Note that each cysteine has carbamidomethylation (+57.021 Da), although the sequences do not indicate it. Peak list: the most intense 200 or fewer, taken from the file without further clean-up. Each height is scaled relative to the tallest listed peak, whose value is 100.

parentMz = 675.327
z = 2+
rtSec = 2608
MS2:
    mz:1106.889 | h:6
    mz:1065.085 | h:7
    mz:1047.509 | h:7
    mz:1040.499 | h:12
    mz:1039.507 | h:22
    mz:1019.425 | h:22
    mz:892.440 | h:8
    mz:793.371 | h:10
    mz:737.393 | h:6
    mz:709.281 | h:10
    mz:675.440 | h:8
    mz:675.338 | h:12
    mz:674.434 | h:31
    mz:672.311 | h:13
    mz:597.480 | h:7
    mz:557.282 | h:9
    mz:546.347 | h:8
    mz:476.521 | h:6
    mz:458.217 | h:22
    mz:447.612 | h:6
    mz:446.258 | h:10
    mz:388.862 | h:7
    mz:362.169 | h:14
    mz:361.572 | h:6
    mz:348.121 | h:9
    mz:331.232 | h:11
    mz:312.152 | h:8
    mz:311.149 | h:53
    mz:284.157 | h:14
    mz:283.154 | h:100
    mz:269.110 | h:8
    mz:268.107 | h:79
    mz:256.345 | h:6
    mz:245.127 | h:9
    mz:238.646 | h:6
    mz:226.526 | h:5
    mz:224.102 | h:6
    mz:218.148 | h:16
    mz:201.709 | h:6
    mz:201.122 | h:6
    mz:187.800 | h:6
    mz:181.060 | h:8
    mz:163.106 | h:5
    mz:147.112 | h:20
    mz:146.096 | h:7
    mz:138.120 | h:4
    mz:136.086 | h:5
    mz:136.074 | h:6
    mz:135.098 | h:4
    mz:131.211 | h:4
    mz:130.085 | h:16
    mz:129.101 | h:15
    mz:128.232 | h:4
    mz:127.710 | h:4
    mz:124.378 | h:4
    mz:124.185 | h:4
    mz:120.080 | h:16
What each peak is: 147.112 = y1; 218.148 = y2; 331.232 = y3; 446.258 = y4; 793.371 = y7; 892.440 = y8; 1039.507 = y9; 311.149 = b2; 458.217 = b3; 557.282 = b4; 672.311 = b5; 1019.425 = b8; 129.101 = y1-H2O; 130.085 = y1-NH3; 201.122 = y2-NH3; 146.096 = a1; 283.154 = a2; 348.121 = internal-DMT; 362.169 = internal-FVD; 120.080 = imm F; 284.157 = a2 isotope; 312.152 = b2 isotope
Top candidate: [Delta:H(2)C(2)]-FHFVDMTDLAK
Probability correct: 85%
Mods: an acetaldehyde adduct on the N-terminus
Share of listed intensity explained: 57%
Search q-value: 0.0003
Source protein: Cystathionine gamma-lyase (Fjoh_0710, A5FM18)
Position in protein: 117-127
Order not shown by the fragments: F1-H2, M6-T7

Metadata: Sample species: Flavobacterium johnsoniae UW101. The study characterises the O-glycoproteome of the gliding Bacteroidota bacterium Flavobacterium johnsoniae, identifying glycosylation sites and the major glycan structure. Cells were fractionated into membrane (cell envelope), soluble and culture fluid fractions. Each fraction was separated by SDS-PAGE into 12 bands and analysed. Experimental condition: strain: UW101; material: soluble fraction; extract: SDS-PAGE gel bands, trypsin digest. For digestion, trypsin was used. Instrument | Orbitrap Fusion Lumos.